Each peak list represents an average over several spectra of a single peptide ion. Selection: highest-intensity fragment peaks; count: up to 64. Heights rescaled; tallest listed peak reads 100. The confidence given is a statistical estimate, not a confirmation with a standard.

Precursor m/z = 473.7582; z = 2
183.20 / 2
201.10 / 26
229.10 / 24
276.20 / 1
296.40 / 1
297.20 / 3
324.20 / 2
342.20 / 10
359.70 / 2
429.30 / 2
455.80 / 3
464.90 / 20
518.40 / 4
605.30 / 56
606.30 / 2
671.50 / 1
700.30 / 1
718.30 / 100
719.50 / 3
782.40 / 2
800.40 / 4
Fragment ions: 201.10 is a2, 229.10 is b2, 276.20 is y2, 324.20 is b3-H2O, 342.20 is b3, 359.70 is y6++, 429.30 is b4, 464.90 is precursor-H2O++, 518.40 is y4, 605.30 is y5, 606.30 is y5 iso1, 718.30 is y6, 782.40 is b7-H2O, 800.40 is b7
Suggested sequence: DLLSELEK - 99%
Backbone bonds with an ion: 5 of 7 | From protein: Intracellular protein transport protein uso1 (uso1, Q09857) | Location: 758-765

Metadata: Source organism: Schizosaccharomyces pombe. Fragment ions were generated by CID. Low-resolution MS/MS; allow 0.5 m/z on fragment masses.